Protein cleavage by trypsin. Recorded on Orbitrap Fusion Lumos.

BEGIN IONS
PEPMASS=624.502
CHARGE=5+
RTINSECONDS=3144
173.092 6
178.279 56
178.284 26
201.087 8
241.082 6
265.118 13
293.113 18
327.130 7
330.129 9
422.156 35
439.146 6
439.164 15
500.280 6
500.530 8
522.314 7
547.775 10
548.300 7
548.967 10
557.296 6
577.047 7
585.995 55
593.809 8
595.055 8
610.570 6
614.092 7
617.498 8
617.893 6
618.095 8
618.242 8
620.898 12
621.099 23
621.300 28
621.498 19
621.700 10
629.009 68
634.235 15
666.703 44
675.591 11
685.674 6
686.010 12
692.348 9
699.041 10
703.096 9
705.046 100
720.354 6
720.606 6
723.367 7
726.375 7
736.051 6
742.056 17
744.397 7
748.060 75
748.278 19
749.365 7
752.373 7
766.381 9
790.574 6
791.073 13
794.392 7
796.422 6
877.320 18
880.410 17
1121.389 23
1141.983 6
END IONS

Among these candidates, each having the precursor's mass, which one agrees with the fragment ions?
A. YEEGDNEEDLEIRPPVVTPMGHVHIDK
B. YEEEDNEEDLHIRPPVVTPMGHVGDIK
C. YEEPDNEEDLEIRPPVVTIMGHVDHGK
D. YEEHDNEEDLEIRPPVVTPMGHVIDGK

YEEPDNEEDLEIRPPVVTIMGHVDHGK, choice C. Series b and y, matched ions: 2 for A, 2 for B, 17 for C and 2 for D.

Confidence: very strong
Matched peaks: y6 (692.348), y7 (749.365), y8 (880.410), y10(2+) (547.775), y15(3+) (548.300), y16(3+) (585.995), y17(3+) (629.009), y18(3+) (666.703), y19(3+) (705.046), y20(3+) (748.060), y21(3+) (791.073), b2 (293.113), b3 (422.156), b5 (634.235), b6 (748.278), b7 (877.320), b9 (1121.389), a2 (265.118), prec-18(5+) (620.898), prec-17(5+) (621.099), internal PDN (327.130), prec-17(5+) 13C (621.300), prec-17(5+) 13C2 (621.498), prec-17(5+) 13C3 (621.700)